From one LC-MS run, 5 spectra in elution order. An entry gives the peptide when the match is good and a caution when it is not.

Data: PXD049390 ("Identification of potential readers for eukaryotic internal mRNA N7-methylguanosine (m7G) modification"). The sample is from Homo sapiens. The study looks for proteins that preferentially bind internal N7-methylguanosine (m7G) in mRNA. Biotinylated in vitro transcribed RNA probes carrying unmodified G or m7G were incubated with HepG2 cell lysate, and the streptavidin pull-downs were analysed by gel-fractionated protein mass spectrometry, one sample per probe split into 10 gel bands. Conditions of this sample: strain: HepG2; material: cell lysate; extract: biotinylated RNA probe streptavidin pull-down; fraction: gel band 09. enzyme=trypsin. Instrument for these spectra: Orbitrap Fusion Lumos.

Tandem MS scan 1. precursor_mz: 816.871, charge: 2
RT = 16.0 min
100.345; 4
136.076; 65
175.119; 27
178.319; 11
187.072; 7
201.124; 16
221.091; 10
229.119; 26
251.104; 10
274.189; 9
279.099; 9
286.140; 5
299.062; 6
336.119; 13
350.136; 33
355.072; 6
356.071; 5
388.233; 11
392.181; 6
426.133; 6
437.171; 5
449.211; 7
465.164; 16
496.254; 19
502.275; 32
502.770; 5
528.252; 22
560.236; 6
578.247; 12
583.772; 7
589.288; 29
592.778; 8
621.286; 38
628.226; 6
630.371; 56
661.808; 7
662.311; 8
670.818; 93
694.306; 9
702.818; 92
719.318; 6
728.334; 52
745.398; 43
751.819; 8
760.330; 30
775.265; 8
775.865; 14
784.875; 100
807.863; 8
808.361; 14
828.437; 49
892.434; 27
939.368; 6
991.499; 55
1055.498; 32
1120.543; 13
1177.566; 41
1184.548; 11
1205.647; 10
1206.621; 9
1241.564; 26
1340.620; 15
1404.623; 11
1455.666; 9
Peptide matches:
- IDYGEYM[Oxidation]DKNNVR, 99%
Peak annotations: 136.076 [immonium Y] | 175.119 [y1] | 187.072 [internal GE] | 201.124 [a2] | 221.091 [internal YG] | 229.119 [b2] | 251.104 [internal DY-CO] | 274.189 [y2] | 279.099 [internal DY] | 336.119 [internal DYG] | 350.136 [internal YGE] | 388.233 [y3] | 392.181 [b3] | 426.133 [internal YM[Oxidation]D] | 465.164 [internal DYGE] | 496.254 [y8-CH4SO²⁺] | 502.275 [y4] | 528.252 [y8²⁺] | 560.236 [b5-H2O] | 578.247 [b5] | 583.772 [y9-H2O²⁺] | 589.288 [y10-CH4SO²⁺] | 592.778 [y9²⁺] | 621.286 [y10²⁺] | 630.371 [y5] | 670.818 [y11-CH4SO²⁺] | 694.306 [y11-NH3²⁺] | 702.818 [y11²⁺] | 728.334 [y12-CH4SO²⁺] | 745.398 [y6] | 751.819 [y12-NH3²⁺] | 760.330 [y12²⁺] | 784.875 [precursor-CH4SO²⁺] | 807.863 [precursor-H2O²⁺] | 808.361 [precursor-NH3²⁺] | 828.437 [y7-CH4SO] | 892.434 [y7] | 991.499 [y8-CH4SO] | 1055.498 [y8] | 1120.543 [y9-CH4SO] | 1177.566 [y10-CH4SO] | 1184.548 [y9] | 1241.564 [y10] | 1340.620 [y11-CH4SO] | 1404.623 [y11] | 1455.666 [y12-CH4SO]

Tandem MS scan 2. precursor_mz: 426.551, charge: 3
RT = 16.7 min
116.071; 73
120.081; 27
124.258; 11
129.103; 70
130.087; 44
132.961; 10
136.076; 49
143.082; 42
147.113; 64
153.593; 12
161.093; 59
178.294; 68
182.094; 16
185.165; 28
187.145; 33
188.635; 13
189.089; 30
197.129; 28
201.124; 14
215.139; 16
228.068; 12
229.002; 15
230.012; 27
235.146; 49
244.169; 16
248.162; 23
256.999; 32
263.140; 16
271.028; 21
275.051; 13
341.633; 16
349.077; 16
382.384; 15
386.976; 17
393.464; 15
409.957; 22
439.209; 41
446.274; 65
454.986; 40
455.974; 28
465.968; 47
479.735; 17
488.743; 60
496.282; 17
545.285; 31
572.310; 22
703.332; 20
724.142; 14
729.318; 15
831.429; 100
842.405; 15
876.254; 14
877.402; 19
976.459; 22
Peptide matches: no confident match

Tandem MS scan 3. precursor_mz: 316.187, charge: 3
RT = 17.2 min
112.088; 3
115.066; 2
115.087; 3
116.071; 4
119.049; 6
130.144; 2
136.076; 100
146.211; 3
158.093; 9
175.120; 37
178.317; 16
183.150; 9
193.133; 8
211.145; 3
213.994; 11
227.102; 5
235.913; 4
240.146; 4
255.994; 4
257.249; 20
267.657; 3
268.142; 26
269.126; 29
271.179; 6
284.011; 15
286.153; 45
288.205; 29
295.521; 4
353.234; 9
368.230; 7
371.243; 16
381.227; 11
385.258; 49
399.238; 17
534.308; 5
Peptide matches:
- ERLYPLR, 98%
Peak annotations: 112.088 [immonium R-NH3] | 136.076 [immonium Y] | 158.093 [y1-NH3] | 175.120 [y1] | 183.150 [internal PL-CO] | 193.133 [y3²⁺] | 211.145 [internal PL] | 268.142 [b2-H2O] | 269.126 [b2-NH3] | 271.179 [y2-NH3] | 286.153 [b2] | 288.205 [y2] | 368.230 [y3-NH3] | 371.243 [a3] | 381.227 [b3-H2O] | 385.258 [y3] | 399.238 [b3]

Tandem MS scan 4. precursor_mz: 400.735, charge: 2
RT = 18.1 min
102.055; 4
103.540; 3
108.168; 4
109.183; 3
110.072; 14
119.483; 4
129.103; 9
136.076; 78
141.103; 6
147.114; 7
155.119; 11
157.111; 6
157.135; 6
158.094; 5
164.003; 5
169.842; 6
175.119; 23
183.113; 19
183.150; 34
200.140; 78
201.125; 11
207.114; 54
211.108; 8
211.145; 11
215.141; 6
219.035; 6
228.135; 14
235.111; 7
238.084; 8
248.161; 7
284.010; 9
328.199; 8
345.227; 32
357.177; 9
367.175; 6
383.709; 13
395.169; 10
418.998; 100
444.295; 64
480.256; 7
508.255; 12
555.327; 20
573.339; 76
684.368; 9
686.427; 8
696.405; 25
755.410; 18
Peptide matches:
- NLEVGIR, 85%
Peak annotations: 102.055 [immonium E] | 157.111 [y1-H2O] | 158.094 [y1-NH3] | 175.119 [y1] | 200.140 [a2] | 211.108 [b2-NH3] | 228.135 [b2] | 328.199 [y3-NH3] | 345.227 [y3] | 357.177 [b3] | 444.295 [y4] | 555.327 [y5-H2O] | 573.339 [y5] | 686.427 [y6]

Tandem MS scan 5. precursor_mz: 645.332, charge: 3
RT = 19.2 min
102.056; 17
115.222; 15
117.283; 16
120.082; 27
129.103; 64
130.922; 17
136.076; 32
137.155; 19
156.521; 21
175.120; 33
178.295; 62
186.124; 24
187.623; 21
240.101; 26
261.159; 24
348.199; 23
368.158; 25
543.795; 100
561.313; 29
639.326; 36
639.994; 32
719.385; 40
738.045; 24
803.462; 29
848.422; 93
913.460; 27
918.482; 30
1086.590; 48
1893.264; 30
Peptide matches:
- KGTVEGFEPADNKC[Carbamidomethyl]LLR, 90%
Peak annotations: 102.056 [immonium E] | 120.082 [immonium F] | 175.120 [y1] | 186.124 [b2] | 543.795 [y9²⁺] | 561.313 [y4] | 639.326 [precursor-H2O³⁺] | 719.385 [b7] | 803.462 [y6] | 848.422 [b8] | 918.482 [y7] | 1086.590 [y9]